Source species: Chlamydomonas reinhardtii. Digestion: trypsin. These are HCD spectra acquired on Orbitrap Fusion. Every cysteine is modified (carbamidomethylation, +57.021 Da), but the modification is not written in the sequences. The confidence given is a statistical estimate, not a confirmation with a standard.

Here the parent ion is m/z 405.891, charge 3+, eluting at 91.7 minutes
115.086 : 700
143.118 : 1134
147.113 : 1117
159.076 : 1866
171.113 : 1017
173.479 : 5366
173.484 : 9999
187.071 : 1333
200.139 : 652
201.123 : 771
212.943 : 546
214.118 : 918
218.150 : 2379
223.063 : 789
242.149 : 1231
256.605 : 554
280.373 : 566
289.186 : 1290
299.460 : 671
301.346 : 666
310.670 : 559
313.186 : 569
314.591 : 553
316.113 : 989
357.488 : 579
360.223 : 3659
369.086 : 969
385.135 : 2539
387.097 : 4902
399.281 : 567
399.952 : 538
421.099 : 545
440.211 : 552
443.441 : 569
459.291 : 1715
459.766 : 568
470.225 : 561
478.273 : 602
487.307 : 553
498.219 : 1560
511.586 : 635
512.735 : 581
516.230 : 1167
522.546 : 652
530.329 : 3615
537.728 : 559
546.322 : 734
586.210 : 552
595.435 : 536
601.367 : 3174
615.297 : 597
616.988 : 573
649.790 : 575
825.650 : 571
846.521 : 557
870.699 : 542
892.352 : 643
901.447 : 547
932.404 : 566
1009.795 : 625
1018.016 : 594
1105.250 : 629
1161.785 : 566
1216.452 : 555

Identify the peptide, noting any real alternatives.
DAESLVAAVAAAK - almost certain, 99%

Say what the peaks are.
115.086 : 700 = unassigned
143.118 : 1134 = unassigned
147.113 : 1117 = y1
159.076 : 1866 = a2
171.113 : 1017 = unassigned
173.479 : 5366 = unassigned
173.484 : 9999 = unassigned
187.071 : 1333 = b2
200.139 : 652 = y2-H2O
201.123 : 771 = y2-NH3
212.943 : 546 = unassigned
214.118 : 918 = AAA internal
218.150 : 2379 = y2
223.063 : 789 = unassigned
242.149 : 1231 = VAA internal
256.605 : 554 = unassigned
280.373 : 566 = unassigned
289.186 : 1290 = y3
299.460 : 671 = unassigned
301.346 : 666 = unassigned
310.670 : 559 = unassigned
313.186 : 569 = AAVA internal
314.591 : 553 = unassigned
316.113 : 989 = b3
357.488 : 579 = unassigned
360.223 : 3659 = y4
369.086 : 969 = unassigned
385.135 : 2539 = b4-H2O
387.097 : 4902 = unassigned
399.281 : 567 = unassigned
399.952 : 538 = unassigned
421.099 : 545 = unassigned
440.211 : 552 = unassigned
443.441 : 569 = unassigned
459.291 : 1715 = y5
459.766 : 568 = unassigned
470.225 : 561 = unassigned
478.273 : 602 = unassigned
487.307 : 553 = unassigned
498.219 : 1560 = b5-H2O
511.586 : 635 = unassigned
512.735 : 581 = unassigned
516.230 : 1167 = b5
522.546 : 652 = unassigned
530.329 : 3615 = y6
537.728 : 559 = unassigned
546.322 : 734 = unassigned
586.210 : 552 = unassigned
595.435 : 536 = unassigned
601.367 : 3174 = y7
615.297 : 597 = b6
616.988 : 573 = unassigned
649.790 : 575 = unassigned
825.650 : 571 = unassigned
846.521 : 557 = unassigned
870.699 : 542 = unassigned
892.352 : 643 = unassigned
901.447 : 547 = unassigned
932.404 : 566 = unassigned
1009.795 : 625 = unassigned
1018.016 : 594 = unassigned
1105.250 : 629 = unassigned
1161.785 : 566 = unassigned
1216.452 : 555 = unassigned

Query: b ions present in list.
b2, b3, b5 and b6.

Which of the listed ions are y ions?
y1, y2, y3, y4, y5, y6 and y7.

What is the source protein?
monodehydroascorbate reductase (NADH) (CHLRE_17g712100v5, A0A2K3CPN0), residues 148 to 160.

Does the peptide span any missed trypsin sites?
Count: 0.